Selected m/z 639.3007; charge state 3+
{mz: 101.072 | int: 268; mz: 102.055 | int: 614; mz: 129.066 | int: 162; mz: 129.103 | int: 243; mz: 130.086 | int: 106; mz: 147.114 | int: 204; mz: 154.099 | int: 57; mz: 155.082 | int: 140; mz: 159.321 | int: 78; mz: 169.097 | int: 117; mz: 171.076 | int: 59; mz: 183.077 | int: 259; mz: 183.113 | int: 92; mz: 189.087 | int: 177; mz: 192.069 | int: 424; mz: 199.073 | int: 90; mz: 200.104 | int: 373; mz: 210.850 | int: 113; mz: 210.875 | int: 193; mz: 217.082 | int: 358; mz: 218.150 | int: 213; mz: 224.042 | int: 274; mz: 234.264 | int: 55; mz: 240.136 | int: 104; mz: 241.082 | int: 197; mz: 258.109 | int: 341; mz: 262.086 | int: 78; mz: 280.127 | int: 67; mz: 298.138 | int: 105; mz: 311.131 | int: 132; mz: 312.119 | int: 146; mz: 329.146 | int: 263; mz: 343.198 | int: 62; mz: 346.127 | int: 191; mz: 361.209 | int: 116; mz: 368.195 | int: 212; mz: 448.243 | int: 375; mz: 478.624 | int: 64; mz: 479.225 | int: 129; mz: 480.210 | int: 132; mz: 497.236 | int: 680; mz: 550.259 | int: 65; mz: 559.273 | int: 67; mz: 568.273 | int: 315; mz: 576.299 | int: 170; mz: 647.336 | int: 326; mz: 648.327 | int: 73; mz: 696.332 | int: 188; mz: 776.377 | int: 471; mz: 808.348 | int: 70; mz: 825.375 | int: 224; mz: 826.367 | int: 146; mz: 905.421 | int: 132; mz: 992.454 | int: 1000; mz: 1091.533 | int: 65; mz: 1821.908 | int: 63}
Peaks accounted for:
y1 +K	147.114
y2 +A	218.150
y3 +E[+14.0157]	361.209
y4 +S	448.243
y5 +Q	576.299
y6 +A	647.336
y7 +E	776.377
y8 +E	905.421
y9 +S	992.454
y10 +V	1091.533
b2 +QA	200.104
b3 +E	329.146
b5 +PA	497.236
b6 +A	568.273
b7 +Q	696.332
b8 +E	825.375
y1-H2O	129.103
y1-NH3	130.086
y3-H2O	343.198
y5-NH3	559.273
b2-NH3	183.077
b3-NH3	312.119
b5-H2O	479.225
b5-NH3	480.210
b6-H2O	550.259
b8-NH3	808.348
a1	101.072
internal PA	169.097
internal SE-CO	189.087
internal SE-H2O	199.073
internal SE	217.082
internal PAA	240.136
internal QE	258.109
internal AEP-H2O	280.127
internal AEP	298.138
internal SEE	346.127
internal PAAQ	368.195
imm(E)	102.055
Likeliest peptide: QAEPAAQEVSEEAQSE[+14.0157]AK (confidence 90%)
Elemental formula: C78H126N22O34 | Mass error: -0.2 ppm | Intensity explained: 79% | Cleavages seen: 15 of 17 | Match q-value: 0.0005 | Source protein: Dihydrolipoyllysine-residue succinyltransferase component of 2-oxoglutarate dehydrogenase complex (odhB, P16263) | Neutral mass: 1914.880 Da

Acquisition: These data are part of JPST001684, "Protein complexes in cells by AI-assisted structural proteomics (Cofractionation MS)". The sample derives from Bacillus subtilis subsp. subtilis str. 168. Experimental condition: strain: 168. Protease: trypsin. Measured on Q Exactive.